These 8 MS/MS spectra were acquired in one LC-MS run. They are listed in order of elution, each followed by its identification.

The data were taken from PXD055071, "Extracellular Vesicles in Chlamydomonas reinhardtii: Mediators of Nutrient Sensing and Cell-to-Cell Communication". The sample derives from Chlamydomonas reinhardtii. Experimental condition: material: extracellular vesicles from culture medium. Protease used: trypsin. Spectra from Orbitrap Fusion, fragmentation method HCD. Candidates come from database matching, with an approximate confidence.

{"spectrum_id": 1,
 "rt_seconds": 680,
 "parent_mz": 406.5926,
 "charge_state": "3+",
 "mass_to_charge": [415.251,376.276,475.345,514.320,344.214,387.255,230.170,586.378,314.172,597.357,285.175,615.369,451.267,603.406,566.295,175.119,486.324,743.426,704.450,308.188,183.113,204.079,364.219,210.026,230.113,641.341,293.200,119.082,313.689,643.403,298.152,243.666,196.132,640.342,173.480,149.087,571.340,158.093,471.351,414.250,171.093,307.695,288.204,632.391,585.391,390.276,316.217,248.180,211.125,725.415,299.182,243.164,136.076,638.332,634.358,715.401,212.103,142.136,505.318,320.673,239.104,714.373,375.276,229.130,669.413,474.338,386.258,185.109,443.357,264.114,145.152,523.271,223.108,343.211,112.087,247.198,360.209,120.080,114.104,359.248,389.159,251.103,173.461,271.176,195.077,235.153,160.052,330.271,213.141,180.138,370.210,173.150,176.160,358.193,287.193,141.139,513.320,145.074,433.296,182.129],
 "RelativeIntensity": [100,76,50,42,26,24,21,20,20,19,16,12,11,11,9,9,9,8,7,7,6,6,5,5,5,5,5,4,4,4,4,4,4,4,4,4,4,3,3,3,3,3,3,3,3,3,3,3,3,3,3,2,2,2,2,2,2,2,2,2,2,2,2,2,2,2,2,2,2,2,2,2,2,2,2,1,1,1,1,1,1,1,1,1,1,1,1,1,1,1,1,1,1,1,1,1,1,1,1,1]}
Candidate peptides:
1. [TMT6plex]-NAVTQVK[TMT6plex] (secure)
Ions assigned: b2 at 415.251 | y1 at 376.276 | y2 at 475.345 | b3 at 514.320 | b1 at 344.214 | a2 at 387.255 | tag ion at 230.170 | y3-NH3 at 586.378 | b4-H2O at 597.357 | b4 at 615.369 | y3 at 603.406 | a3 at 486.324 | b5 at 743.426 | y4 at 704.450 | int(TQ) at 230.113 | y3-H2O at 585.391 | a1 at 316.217 | b5-H2O at 725.415 | int(TQ-H2O) at 212.103 | y1-NH3 at 359.248

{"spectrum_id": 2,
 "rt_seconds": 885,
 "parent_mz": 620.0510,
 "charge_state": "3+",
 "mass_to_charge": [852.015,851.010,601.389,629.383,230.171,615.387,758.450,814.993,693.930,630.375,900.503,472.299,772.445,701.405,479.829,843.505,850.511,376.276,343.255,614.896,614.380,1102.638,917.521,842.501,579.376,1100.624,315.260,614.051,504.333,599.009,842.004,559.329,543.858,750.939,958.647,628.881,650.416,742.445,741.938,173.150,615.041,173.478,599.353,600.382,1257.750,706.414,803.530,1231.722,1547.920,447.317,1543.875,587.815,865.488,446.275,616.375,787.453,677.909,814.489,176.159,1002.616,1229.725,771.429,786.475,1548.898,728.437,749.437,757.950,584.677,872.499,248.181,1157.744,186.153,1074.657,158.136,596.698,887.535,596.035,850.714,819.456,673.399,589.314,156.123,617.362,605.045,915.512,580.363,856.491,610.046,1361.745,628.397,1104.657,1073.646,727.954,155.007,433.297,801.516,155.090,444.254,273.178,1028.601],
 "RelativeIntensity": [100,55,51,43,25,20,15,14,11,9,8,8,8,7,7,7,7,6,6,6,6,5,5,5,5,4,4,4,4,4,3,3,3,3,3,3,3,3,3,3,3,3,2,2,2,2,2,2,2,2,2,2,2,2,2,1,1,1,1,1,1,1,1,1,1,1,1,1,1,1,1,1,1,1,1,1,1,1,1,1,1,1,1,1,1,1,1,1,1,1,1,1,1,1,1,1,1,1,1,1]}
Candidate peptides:
1. [TMT6plex]-LESAAAQK[TMT6plex]PGAK[TMT6plex] (secure)
Ions assigned: y4 at 601.389 | b8++ at 629.383 | tag ion at 230.171 | y11++ at 758.450 | y10++ at 693.930 | b4 at 630.375 | b7 at 900.503 | b2 at 472.299 | b6 at 772.445 | b5 at 701.405 | y5++ at 479.829 | y1 at 376.276 | b1 at 343.255 | y8++ at 614.896 | precursor-NH3+++ at 614.380 | y7++ at 579.376 | a1 at 315.260 | precursor-H2O+++ at 614.051 | y3 at 504.333 | b3 at 559.329 | y6++ at 543.858 | y5 at 958.647 | y9++ at 650.416 | b11++ M+1 at 742.445 | b11++ at 741.938 | b8 at 1257.750 | b10++ at 706.414 | y2 at 447.317 | b9++ at 677.909 | y11-H2O++ at 749.437 | y7 at 1157.744 | int(AAQK[TMT6plex]) at 628.397

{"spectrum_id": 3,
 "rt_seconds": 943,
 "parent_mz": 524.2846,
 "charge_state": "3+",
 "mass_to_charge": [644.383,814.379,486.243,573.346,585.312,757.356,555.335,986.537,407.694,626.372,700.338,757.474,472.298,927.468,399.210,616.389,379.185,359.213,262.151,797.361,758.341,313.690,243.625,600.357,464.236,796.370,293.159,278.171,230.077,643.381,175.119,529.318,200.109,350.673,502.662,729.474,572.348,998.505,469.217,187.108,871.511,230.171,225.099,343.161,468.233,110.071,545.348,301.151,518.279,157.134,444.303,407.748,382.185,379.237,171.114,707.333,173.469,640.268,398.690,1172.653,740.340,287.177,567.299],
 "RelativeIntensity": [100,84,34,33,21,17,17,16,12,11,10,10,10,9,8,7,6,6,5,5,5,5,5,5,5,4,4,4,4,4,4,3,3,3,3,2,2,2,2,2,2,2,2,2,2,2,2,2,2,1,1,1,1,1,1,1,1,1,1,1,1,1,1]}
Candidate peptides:
1. [TMT6plex]-ELTALGGDVSHSR (secure)
Ions assigned: b4 at 644.383 | y8 at 814.379 | y4 at 486.243 | b3 at 573.346 | y5 at 585.312 | y7 at 757.356 | b3-H2O at 555.335 | b8 at 986.537 | y8++ at 407.694 | b4-H2O at 626.372 | y6 at 700.338 | b5 at 757.474 | b2 at 472.298 | y9 at 927.468 | y3 at 399.210 | a4 at 616.389 | y7++ at 379.185 | b1 at 359.213 | y2 at 262.151 | y8-NH3 at 797.361 | y4++ at 243.625 | y9++ at 464.236 | y8-H2O at 796.370 | y5++ at 293.159 | int(GGD) at 230.077 | y1 at 175.119 | y3++ at 200.109 | y6++ at 350.673 | a5 at 729.474 | y10 at 998.505 | y4-NH3 at 469.217 | int(VS) at 187.108 | b7 at 871.511 | tag ion at 230.171 | int(SH) at 225.099 | int(LGGD) at 343.161 | y4-H2O at 468.233 | H immonium at 110.071 | a3 at 545.348 | precursor-H2O+++ at 518.279 | a2 at 444.303 | y3-NH3 at 382.185 | int(LG) at 171.114 | y8-H2O++ at 398.690 | y7-NH3 at 740.340 | y5-H2O at 567.299

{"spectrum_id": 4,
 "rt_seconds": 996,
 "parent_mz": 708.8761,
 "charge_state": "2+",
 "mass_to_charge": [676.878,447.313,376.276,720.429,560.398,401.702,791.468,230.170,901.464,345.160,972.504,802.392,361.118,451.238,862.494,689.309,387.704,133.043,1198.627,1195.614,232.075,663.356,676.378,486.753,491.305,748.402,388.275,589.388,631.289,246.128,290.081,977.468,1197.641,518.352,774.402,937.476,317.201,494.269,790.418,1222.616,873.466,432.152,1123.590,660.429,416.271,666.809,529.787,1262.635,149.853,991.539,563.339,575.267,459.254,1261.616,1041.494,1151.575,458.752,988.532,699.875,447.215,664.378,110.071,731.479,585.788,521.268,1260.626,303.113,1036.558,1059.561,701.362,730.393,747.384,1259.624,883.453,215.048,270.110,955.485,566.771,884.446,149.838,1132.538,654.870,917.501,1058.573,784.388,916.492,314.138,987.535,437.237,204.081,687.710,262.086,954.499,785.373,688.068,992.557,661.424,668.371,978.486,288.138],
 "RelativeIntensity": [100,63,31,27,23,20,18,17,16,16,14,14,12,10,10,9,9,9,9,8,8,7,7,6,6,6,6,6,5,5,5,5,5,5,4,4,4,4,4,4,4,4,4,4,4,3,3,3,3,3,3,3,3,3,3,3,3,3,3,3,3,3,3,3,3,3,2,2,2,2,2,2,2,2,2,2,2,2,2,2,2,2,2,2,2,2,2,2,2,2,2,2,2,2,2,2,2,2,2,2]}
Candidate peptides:
1. [TMT6plex]-SVFTM[Oxidation]DDK[TMT6plex] (probable)
Ions assigned: precursor-CH4SO++ at 676.878 | y1 at 376.276 | tag ion at 230.170 | y2 at 491.305 | a2 at 388.275 | b1 at 317.201 | y5-CH4SO at 790.418 | b2 at 416.271 | b3 at 563.339 | b7 at 1041.494 | precursor-H2O++ at 699.875 | b4 at 664.378 | y7-CH4SO at 1036.558

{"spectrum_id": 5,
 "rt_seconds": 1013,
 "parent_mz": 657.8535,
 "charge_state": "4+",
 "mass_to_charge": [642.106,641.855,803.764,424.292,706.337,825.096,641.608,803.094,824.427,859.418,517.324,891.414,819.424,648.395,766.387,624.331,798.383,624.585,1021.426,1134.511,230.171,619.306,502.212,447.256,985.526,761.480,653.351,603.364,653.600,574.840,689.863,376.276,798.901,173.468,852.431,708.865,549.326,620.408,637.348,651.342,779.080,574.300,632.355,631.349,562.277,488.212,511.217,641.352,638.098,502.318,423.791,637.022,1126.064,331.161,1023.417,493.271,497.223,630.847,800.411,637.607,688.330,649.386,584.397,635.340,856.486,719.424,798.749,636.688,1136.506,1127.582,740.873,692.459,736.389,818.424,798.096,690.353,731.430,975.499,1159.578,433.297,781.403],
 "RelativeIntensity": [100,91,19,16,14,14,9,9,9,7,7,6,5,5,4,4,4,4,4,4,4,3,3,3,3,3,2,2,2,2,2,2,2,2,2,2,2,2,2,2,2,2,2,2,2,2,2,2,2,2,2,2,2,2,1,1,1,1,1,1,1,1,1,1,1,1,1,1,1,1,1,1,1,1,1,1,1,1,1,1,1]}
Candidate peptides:
1. [TMT6plex]-GYVVLM[Oxidation]GERDDDADGGK[TMT6plex]K[TMT6plex] (probable)
Ions assigned: precursor-CH4SO++++ M+1 at 642.106 | precursor-CH4SO++++ at 641.855 | y4++ at 424.292 | y6++ at 517.324 | b14++ at 891.414 | b4 at 648.395 | b12++ at 798.383 | tag ion at 230.171 | b5 at 761.480 | precursor-H2O++++ at 653.351 | precursor-NH3++++ at 653.600 | y7++ at 574.840 | y9++ at 689.863 | y1 at 376.276 | y12-NH3++ at 852.431 | b3 at 549.326 | y12+++ at 574.300 | y8++ at 632.355 | b11++ at 740.873 | y17+++ at 781.403

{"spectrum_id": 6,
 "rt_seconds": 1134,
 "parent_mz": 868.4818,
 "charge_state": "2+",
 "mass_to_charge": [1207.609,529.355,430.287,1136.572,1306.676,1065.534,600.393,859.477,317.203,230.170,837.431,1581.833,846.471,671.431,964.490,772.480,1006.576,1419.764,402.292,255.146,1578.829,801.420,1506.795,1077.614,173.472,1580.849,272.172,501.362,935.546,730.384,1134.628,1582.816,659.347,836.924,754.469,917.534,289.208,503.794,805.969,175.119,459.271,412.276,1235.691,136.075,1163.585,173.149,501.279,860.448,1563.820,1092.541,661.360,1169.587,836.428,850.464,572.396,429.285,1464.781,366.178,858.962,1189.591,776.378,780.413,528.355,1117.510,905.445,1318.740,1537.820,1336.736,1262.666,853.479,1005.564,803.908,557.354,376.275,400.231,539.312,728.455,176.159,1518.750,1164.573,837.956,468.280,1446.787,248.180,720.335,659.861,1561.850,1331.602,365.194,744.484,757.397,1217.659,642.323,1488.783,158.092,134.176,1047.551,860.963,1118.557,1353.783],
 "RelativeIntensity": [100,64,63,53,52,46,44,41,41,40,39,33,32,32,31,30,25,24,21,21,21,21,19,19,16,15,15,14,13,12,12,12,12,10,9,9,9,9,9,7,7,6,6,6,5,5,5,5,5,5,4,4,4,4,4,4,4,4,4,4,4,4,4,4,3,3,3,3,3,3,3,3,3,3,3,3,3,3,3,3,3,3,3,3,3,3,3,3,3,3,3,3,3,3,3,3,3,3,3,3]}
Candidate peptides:
1. [TMT6plex]-SLVAATYAAGTTQPR (secure)
Ions assigned: y12 at 1207.609 | b3 at 529.355 | b2 at 430.287 | y11 at 1136.572 | y13 at 1306.676 | y10 at 1065.534 | b4 at 600.393 | precursor-H2O++ at 859.477 | b1 at 317.203 | tag ion at 230.170 | b5 at 671.431 | y9 at 964.490 | b6 at 772.480 | b8 at 1006.576 | y14 at 1419.764 | a2 at 402.292 | y2-NH3 at 255.146 | y8 at 801.420 | b9 at 1077.614 | y2 at 272.172 | a3 at 501.362 | b7 at 935.546 | y7 at 730.384 | b10 at 1134.628 | y6 at 659.347 | b6-H2O at 754.469 | b7-H2O at 917.534 | a1 at 289.208 | y1 at 175.119 | b2-H2O at 412.276 | b11 at 1235.691 | Y immonium at 136.075 | y4 at 501.279 | a4 at 572.396 | b13 at 1464.781 | y12-H2O at 1189.591 | b12-H2O at 1318.740 | b12 at 1336.736 | y3 at 400.231 | b13-H2O at 1446.787 | b14 at 1561.850 | a6 at 744.484 | y6-NH3 at 642.323 | y1-NH3 at 158.092 | y11-H2O at 1118.557

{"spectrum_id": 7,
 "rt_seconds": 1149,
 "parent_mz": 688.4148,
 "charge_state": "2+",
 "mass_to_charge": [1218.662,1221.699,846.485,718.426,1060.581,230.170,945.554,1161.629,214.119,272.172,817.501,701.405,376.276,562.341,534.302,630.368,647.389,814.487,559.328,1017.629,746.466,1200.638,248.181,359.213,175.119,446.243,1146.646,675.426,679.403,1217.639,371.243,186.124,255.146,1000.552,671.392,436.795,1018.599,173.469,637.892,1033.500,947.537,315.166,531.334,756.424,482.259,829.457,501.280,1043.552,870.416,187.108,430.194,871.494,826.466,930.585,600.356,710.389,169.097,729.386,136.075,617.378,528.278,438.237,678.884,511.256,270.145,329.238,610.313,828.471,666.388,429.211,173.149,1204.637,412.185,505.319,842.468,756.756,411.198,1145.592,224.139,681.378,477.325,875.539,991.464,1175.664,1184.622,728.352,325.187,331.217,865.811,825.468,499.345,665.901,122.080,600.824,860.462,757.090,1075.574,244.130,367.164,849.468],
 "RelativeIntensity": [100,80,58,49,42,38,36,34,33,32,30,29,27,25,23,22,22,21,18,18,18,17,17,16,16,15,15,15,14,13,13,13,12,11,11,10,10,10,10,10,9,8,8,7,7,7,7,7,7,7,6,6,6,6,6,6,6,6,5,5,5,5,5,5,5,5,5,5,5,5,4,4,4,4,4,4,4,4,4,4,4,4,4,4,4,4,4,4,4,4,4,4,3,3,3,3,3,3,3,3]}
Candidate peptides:
1. [TMT6plex]-ESIAAIGEK[TMT6plex] (secure)
Ions assigned: tag ion at 230.170 | y6 at 817.501 | b5 at 701.405 | y1 at 376.276 | y3 at 562.341 | b4 at 630.368 | b6 at 814.487 | b3 at 559.328 | y5 at 746.466 | b1 at 359.213 | b2 at 446.243 | y4 at 675.426 | precursor-H2O++ at 679.403 | b8 at 1000.552 | a3 at 531.334 | y7 at 930.585 | y2 at 505.319 | a1 at 331.217

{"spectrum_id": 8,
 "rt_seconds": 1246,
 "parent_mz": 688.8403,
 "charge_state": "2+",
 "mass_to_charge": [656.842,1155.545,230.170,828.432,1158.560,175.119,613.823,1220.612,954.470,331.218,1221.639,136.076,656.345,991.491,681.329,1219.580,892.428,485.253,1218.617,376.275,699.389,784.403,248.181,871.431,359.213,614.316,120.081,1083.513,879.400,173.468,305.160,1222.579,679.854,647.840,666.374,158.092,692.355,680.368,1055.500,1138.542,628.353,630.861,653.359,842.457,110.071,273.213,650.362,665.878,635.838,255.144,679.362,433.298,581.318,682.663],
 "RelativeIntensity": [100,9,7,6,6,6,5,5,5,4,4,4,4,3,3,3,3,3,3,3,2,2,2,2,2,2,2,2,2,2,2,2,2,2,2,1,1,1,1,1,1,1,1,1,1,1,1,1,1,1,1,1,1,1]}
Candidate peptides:
1. [TMT6plex]-EM[Oxidation]SVAEYFR (probable)
Ions assigned: precursor-CH4SO++ at 656.842 | tag ion at 230.170 | b6-CH4SO at 828.432 | y1 at 175.119 | y8-CH4SO at 954.470 | a1 at 331.218 | Y immonium at 136.076 | b7-CH4SO at 991.491 | b6 at 892.428 | y3 at 485.253 | b5-CH4SO at 699.389 | y6 at 784.403 | y7 at 871.431 | b1 at 359.213 | F immonium at 120.081 | y2-NH3 at 305.160 | y1-NH3 at 158.092 | b4 at 692.355 | b7 at 1055.500 | b4-CH4SO at 628.353